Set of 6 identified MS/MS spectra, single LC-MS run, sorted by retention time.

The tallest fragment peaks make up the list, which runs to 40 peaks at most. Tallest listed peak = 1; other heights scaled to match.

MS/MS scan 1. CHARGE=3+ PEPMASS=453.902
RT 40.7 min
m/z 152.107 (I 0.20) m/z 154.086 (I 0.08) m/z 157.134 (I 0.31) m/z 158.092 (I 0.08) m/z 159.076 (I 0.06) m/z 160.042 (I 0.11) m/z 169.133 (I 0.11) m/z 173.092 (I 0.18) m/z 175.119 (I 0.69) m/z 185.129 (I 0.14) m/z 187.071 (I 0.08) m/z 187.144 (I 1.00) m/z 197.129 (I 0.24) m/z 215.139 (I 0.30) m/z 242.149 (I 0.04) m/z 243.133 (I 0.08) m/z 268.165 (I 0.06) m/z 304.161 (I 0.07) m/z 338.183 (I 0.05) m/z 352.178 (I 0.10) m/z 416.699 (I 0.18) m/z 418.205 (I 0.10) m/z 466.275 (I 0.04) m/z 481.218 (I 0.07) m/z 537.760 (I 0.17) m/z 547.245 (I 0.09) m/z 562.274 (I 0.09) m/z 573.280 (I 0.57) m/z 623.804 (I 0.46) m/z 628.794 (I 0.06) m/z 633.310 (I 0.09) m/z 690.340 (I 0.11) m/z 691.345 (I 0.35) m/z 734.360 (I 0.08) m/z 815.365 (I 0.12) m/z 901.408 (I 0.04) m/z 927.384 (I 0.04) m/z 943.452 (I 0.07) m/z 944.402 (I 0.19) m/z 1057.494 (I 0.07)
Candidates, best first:
1. LTALEERENER - confident, 99%
Elemental formula: C55H94N18O22
Monoisotopic mass: 1358.6790 Da
Protein: Spectrin beta chain (Sptbn2, Q68FG2)
Protein positions: 2075-2085
Order not shown by the fragments: none
Labelled peaks:
175.12,y1 +R
304.16,y2 +E
418.21,y3 +N
547.25,y4 +E
352.18,y5^2+ +R
416.70,y6^2+ +E
481.22,y7^2+ +E
537.76,y8^2+ +L
573.28,y9^2+ +A
623.80,y10^2+ +T
215.14,b2 +LT
158.09,y1-NH3
815.37,y6-NH3
944.40,y7-NH3
1057.49,y8-NH3
197.13,b2-H2O
268.17,b3-H2O
187.14,a2
157.13,AL-CO internal
173.09,TA internal
185.13,AL internal
243.13,LE internal

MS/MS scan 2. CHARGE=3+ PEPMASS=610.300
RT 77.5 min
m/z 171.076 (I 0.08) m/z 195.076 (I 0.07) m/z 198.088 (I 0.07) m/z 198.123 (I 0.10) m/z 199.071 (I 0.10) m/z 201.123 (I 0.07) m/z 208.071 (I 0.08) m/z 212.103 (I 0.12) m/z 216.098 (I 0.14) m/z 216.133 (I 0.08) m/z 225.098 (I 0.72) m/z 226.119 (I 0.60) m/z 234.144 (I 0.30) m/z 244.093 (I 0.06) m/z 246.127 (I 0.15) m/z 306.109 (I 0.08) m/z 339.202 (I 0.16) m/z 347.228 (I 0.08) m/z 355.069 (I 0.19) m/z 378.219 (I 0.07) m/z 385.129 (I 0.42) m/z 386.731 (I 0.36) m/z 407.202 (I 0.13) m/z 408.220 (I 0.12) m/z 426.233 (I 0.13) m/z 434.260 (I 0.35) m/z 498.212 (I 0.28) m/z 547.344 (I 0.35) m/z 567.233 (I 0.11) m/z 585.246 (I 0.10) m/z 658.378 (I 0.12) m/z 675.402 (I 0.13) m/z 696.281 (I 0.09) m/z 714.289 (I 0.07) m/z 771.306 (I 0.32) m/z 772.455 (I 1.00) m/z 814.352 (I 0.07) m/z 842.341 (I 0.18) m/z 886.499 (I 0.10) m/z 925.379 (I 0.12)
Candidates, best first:
1. SHC[Carbamidomethyl]LSEGATNPQISLSK - confident, 99%
Elemental formula: C75H125N23O28S
Monoisotopic mass: 1827.8785 Da
Protein: Rho guanine nucleotide exchange factor TIAM1 (Tiam1, Q60610)
Protein positions: 294-310
Order not shown by the fragments: S1-H2, S16-K17
Labelled peaks:
234.14,y2 +SK
347.23,y3 +L
434.26,y4 +S
547.34,y5 +I
675.40,y6 +Q
772.46,y7 +P
386.73,y7^2+
886.50,y8 +N
225.10,b2 +SH
385.13,b3 +C[Carbamidomethyl]
498.21,b4 +L
585.25,b5 +S
714.29,b6 +E
771.31,b7 +G
842.34,b8 +A
216.13,y2-H2O
658.38,y6-NH3
378.22,y7-NH3^2+
567.23,b5-H2O
696.28,b6-H2O
925.38,b9-H2O
814.35,a8
198.09,TN-H2O internal
198.12,PQ-CO internal
201.12,LS internal
212.10,NP internal
216.10,TN internal
226.12,PQ internal
339.20,PQI internal
426.23,PQIS internal

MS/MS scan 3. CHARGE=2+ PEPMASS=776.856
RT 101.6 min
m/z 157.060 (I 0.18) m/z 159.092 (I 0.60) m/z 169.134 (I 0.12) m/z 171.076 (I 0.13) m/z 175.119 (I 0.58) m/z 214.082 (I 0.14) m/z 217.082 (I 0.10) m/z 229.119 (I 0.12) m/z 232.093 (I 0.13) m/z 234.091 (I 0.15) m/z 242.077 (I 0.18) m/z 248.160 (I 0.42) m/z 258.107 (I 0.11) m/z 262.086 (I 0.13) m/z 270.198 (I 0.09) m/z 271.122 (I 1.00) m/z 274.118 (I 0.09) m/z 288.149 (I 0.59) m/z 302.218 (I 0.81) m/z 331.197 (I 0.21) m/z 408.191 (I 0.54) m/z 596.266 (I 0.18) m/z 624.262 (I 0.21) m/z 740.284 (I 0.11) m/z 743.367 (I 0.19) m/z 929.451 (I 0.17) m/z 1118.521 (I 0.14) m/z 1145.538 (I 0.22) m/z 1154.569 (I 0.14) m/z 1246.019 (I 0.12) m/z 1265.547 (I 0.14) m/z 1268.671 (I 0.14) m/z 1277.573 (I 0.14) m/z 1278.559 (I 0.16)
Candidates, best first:
1. MRPWTAWSEC[Carbamidomethyl]TK - fairly confident, 90%
Elemental formula: C68H101N19O19S2
Monoisotopic mass: 1551.6963 Da
Order not shown by the fragments: M1-R2, P3-A6, S8-E9, T11-K12
Labelled peaks:
248.16,y2 +TK
408.19,y3 +C[Carbamidomethyl]
624.26,y5 +SE
1265.55,y10
288.15,b2 +MR
743.37,b6
929.45,b7 +W
1145.54,b9 +SE
271.12,b2-NH3
217.08,SE internal
234.09,C[Carbamidomethyl]T-CO internal
262.09,C[Carbamidomethyl]T internal
274.12,WS internal
159.09,W immonium

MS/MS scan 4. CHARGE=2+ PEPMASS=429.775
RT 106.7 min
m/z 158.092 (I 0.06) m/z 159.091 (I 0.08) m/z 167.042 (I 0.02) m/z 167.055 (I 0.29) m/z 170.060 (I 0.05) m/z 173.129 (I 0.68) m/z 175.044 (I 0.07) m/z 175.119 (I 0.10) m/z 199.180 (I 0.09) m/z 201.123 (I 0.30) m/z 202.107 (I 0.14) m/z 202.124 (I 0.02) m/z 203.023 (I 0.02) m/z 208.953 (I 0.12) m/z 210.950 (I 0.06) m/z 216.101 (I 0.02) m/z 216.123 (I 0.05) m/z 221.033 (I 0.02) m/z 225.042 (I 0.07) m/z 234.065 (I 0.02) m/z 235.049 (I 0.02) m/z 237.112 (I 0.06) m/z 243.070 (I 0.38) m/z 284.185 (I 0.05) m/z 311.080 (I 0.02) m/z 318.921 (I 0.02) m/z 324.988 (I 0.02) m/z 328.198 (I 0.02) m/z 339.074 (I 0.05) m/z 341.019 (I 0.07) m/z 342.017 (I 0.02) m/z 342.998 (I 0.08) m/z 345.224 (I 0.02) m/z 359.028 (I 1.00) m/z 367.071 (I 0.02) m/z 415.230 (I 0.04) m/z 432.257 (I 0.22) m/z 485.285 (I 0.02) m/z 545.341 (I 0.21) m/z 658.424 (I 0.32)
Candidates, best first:
1. SLLLSGLR - confident, 98%
Elemental formula: C38H71N11O11
Monoisotopic mass: 857.5335 Da
Protein: Junctophilin-4 (Jph4, Q80WT0)
Protein positions: 222-229
Order not shown by the fragments: S1-L2, G6-L7
Labelled peaks:
175.12,y1 +R
345.22,y3 +GL
432.26,y4 +S
545.34,y5 +L
658.42,y6 +L
201.12,b2 +SL
158.09,y1-NH3
328.20,y3-NH3
415.23,y4-NH3
173.13,a2
202.12,b2 isotope

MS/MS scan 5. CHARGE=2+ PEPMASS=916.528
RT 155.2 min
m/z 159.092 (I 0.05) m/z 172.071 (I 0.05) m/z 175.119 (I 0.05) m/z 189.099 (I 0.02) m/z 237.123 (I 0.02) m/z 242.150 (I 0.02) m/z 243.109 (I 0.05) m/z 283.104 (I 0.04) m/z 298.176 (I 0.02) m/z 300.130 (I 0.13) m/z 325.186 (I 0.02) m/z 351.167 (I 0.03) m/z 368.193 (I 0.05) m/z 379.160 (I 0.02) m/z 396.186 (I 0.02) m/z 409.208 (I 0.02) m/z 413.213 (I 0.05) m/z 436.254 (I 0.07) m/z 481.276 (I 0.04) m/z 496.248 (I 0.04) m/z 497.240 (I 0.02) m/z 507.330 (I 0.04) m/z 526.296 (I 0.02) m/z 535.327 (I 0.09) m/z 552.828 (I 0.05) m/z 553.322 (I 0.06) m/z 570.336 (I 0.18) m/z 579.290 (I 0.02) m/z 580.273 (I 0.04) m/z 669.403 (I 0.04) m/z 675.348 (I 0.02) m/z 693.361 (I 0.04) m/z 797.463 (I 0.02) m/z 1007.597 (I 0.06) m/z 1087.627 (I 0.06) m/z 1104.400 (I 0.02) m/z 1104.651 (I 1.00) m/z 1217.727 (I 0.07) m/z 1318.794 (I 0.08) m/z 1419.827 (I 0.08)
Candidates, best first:
1. GNQLTTLPPLQVPGQLR - confident, 99%
Elemental formula: C81H138N24O24
Monoisotopic mass: 1831.0316 Da
Protein: Chondroadherin-like protein (Chadl, E9Q7T7)
Protein positions: 286-302
Order not shown by the fragments: G1-N2, P9-L10, P13-L16
Labelled peaks:
175.12,y1 +R
570.34,y5
669.40,y6 +V
797.46,y7 +Q
1007.60,y9 +PL
1104.65,y10 +P
552.83,y10^2+
1217.73,y11 +L
1318.79,y12 +T
1419.83,y13 +T
172.07,b2 +GN
300.13,b3 +Q
413.21,b4 +L
1087.63,y10-NH3
283.10,b3-NH3
396.19,b4-NH3
496.25,b5-H2O
497.24,b5-NH3
242.15,QL internal
243.11,NQ internal
325.19,QVP internal
436.25,PPLQ internal
535.33,PPLQV internal

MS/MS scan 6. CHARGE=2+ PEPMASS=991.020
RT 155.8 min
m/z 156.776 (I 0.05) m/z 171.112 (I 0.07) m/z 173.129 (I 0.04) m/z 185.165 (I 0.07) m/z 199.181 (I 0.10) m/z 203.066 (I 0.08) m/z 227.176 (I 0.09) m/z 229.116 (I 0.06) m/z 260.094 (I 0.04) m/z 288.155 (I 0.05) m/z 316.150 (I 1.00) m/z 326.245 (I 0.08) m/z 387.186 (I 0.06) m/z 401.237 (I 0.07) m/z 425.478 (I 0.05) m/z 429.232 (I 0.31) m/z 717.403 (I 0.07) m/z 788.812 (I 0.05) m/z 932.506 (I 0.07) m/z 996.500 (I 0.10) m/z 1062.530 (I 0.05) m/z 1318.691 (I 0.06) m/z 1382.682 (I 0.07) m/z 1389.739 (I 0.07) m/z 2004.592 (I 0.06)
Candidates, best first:
1. SDLLVAADSITNTM[Oxidation]SSLVK - fairly confident, 90%
Elemental formula: C83H145N21O32S
Monoisotopic mass: 1980.0085 Da
Protein: Dystrobrevin alpha (Dtna, Q9D2N4)
Protein positions: 619-637
Order not shown by the fragments: S1-D2, V5-A6, A7-I10, T11-K19
Labelled peaks:
996.50,y9
1382.68,y13
203.07,b2 +SD
316.15,b3 +L
429.23,b4 +L
932.51,y9-CH4SO
1318.69,y13-CH4SO
288.16,a3
401.24,a4
171.11,VA internal
199.18,LL-CO internal
227.18,LL internal
229.12,DL internal
326.25,LLV internal
387.19,ADSI internal

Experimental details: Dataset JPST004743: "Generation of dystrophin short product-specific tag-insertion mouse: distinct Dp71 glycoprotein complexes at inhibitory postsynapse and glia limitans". The sample analysed here came from Mus musculus. Proteolysis: trypsin. Setup: Q Exactive, HCD.